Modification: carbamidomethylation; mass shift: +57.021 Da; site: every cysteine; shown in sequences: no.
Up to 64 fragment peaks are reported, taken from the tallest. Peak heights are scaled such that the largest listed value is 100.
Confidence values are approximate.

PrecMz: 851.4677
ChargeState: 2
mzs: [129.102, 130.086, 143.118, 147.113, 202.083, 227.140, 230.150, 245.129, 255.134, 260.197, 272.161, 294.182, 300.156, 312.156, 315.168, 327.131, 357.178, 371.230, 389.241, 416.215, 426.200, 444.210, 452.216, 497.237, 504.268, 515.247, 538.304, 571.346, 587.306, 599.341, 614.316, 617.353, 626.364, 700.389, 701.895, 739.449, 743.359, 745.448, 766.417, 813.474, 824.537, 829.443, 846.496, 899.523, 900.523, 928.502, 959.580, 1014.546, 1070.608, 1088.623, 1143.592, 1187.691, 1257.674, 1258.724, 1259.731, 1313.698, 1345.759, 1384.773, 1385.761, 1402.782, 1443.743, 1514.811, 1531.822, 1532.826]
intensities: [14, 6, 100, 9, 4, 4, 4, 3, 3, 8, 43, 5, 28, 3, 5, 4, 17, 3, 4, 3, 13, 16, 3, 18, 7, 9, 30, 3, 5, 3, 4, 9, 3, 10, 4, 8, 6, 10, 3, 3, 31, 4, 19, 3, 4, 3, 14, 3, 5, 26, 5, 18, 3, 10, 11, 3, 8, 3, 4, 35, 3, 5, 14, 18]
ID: unassigned
Neutral mass: 1700.921 Da

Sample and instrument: Taxonomy: Borreliella burgdorferi.